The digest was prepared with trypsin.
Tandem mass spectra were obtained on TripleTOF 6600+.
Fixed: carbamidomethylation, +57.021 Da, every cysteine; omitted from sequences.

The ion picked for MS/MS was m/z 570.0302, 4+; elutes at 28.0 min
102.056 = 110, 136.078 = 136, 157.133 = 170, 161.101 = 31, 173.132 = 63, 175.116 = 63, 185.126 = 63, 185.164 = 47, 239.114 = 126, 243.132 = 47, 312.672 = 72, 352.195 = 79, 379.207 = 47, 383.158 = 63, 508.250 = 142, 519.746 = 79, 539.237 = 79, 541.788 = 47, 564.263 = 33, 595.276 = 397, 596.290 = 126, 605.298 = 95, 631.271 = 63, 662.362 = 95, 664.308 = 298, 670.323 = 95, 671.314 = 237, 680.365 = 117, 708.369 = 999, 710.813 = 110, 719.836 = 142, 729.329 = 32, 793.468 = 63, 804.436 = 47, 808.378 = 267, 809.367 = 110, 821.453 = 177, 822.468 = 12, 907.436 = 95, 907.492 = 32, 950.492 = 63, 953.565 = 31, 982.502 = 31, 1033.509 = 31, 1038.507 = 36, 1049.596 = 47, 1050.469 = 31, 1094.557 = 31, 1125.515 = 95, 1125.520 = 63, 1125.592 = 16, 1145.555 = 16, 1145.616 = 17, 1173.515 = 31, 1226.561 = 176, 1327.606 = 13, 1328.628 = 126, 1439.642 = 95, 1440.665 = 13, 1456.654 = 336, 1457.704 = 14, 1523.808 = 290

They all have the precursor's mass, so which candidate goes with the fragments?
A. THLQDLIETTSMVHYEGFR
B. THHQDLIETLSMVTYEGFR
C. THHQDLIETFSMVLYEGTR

The answer is A. b and y ions matched: 18 for A, 5 for B and 3 for C.

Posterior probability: 99%
Matched peaks:
b6	708.37
b5	595.28
y12	1456.65
y11(2+)	664.31
y6	808.38
y5	671.31
b7	821.45
y10	1226.56
y12-H2O(2+)	719.84
y4	508.25
Y immonium	136.08
b2	239.11
E immonium	102.06
y7	907.44
y9	1125.52
y12-NH3	1439.64
b3	352.20
y8(2+)	519.75
y1	175.12
b8	950.49
internal-IE	243.13
y3	379.21
b7-NH3	804.44
y11	1327.61